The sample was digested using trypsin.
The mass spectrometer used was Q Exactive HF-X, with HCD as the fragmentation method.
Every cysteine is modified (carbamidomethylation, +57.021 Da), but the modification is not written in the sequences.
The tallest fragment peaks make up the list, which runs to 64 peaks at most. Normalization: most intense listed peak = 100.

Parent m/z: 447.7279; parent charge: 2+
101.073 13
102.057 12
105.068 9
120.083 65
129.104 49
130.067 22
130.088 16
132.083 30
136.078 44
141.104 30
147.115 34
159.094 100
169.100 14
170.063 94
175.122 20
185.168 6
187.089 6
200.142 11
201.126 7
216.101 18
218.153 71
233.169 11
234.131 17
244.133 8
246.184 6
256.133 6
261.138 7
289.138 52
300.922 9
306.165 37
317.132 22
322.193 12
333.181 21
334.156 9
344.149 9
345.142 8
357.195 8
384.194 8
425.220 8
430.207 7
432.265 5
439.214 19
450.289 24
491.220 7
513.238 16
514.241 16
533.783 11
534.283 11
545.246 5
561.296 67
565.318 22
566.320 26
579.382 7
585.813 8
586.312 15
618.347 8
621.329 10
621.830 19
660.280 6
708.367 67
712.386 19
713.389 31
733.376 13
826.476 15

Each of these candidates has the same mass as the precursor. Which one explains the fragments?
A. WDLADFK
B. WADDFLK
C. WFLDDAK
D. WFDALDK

WFLDDAK, candidate C. Per candidate, the matched b and y ions number 2 for A, 2 for B, 6 for C and 4 for D.

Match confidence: 99%
Fragment assignments:
- 120.083: imm F
- 129.104: y1-H2O
- 130.088: y1-NH3
- 147.115: y1
- 159.094: imm W
- 200.142: y2-H2O
- 201.126: y2-NH3
- 218.153: y2
- 306.165: a2
- 333.181: y3
- 334.156: b2
- 344.149: LDD internal
- 439.214: p-NH3 2+
- 491.220: FLDD internal
- 561.296: y5
- 708.367: y6